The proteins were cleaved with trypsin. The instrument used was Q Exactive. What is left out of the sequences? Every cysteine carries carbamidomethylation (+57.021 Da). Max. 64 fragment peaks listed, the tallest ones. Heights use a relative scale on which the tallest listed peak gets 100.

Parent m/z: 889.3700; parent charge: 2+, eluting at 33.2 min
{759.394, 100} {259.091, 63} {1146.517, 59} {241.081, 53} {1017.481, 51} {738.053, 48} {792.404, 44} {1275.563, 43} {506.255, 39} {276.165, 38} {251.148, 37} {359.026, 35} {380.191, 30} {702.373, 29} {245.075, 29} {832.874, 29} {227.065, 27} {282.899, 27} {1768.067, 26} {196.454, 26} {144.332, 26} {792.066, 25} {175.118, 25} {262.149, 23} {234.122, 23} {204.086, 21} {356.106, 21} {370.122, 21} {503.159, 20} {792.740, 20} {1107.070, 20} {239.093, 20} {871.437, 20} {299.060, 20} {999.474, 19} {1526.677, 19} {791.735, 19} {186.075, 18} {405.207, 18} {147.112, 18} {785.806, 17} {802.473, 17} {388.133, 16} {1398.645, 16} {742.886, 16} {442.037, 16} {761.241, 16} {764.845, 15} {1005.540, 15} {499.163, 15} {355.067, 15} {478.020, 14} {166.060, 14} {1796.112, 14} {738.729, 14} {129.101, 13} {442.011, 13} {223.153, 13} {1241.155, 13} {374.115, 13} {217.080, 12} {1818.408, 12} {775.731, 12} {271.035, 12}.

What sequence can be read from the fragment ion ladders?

The precursor at m/z 889.3700 with charge 2+ has a neutral mass of 1776.725 Da.

The y series goes from the C-terminus, and its starting value is water plus a proton (19.018):
y1 175.118: +156.100 = R
y2 276.165: +101.047 = T
y3 405.207: +129.042 = E
y4 506.255: +101.048 = T
y6 702.373: +196.118 = possibly P + V
y7 759.394: +57.021 = G
y9 1017.481: +258.087 = a gap consistent with E + E
y10 1146.517: +129.036 = E
y11 1275.563: +129.046 = E
Delta mass, final y ion to intact peptide (MH+): 502.17 = an unread stretch

From a start of one proton (1.007), the b ions read from the N-terminal end:
b2 245.075: +244.068 = possibly D + E
b3 374.115: +129.040 = E
b4 503.159: +129.044 = E
b6 761.241: +258.082 = a gap consistent with E + E

Partial sequence: [244.068 Da]EEEE[258.087 Da]G[196.118 Da]TETR.

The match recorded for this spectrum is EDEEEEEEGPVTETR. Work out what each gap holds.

244.068 = ED (calculated 244.070)
258.087 = EE (calculated 258.085)
196.118 = PV (calculated 196.121)
The peptide's calculated mass is 1776.717 Da.

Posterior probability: 0.99
Interpreted peaks: 175.118 is y1+; 276.165 is y2+; 405.207 is y3+; 506.255 is y4+; 702.373 is y6+; 759.394 is y7+; 1017.481 is y9+; 1146.517 is y10+; 1275.563 is y11+; 245.075 is b2+; 374.115 is b3+; 503.159 is b4+; 761.241 is b6+; 999.474 is y9-H2O+; 227.065 is b2-H2O+; 356.106 is b3-H2O+; 217.080 is a2+; 370.122 is int EEE-H2O; 388.133 is int EEE